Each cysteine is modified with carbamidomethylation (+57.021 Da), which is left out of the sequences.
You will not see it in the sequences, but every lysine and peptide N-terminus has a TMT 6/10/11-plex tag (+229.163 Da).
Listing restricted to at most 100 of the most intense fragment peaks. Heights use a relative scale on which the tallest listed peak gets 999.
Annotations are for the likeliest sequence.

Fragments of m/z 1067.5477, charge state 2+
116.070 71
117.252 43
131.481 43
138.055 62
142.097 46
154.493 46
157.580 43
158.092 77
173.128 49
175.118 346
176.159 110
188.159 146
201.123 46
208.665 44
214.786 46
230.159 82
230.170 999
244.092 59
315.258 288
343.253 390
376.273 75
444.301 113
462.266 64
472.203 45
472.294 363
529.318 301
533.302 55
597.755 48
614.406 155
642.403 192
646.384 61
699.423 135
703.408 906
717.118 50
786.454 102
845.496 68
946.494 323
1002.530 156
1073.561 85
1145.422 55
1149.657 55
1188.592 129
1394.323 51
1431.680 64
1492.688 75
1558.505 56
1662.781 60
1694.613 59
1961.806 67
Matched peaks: 158.092 = y1-NH3; 173.128 = int. TV-CO; 175.118 = y1; 201.123 = int. TV; 230.170 = tag ion; 244.092 = int. DQ; 315.258 = a1; 343.253 = b1; 444.301 = a2; 462.266 = y4; 472.294 = b2; 529.318 = b3; 533.302 = y5; 614.406 = a4; 642.403 = b4; 646.384 = y6; 699.423 = b5; 703.408 = y7; 786.454 = b6; 946.494 = y9; 1002.530 = b8; 1073.561 = b9; 1188.592 = b10; 1431.680 = b12; 1492.688 = y15; 1662.781 = y17
ID: LEGLGSSEADQDGLASTVR
Confidence: secure, 99%
Not ruled out: n/a
PTMs: only the fixed ones
Molecular formula: C85[13C]4H149N24[15N]O35
Error: +2.6 ppm
Intensity explained: 80%
Source protein: Cytoskeleton-associated protein 4 (CKAP4, Q07065)
Protein's organism: Homo sapiens
Measured neutral mass: 2133.081 Da

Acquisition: The sample under study is from Homo sapiens. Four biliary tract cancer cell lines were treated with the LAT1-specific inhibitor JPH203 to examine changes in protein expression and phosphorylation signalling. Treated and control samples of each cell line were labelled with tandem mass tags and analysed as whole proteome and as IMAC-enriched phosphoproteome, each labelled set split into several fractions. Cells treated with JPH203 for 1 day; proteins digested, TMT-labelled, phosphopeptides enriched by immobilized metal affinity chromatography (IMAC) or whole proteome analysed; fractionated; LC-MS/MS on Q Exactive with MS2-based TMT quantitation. The sample: strain: KKU-213; material: biliary tract cancer cells; extract: whole proteome. The peptides result from digestion with trypsin. Instrument used: Q Exactive.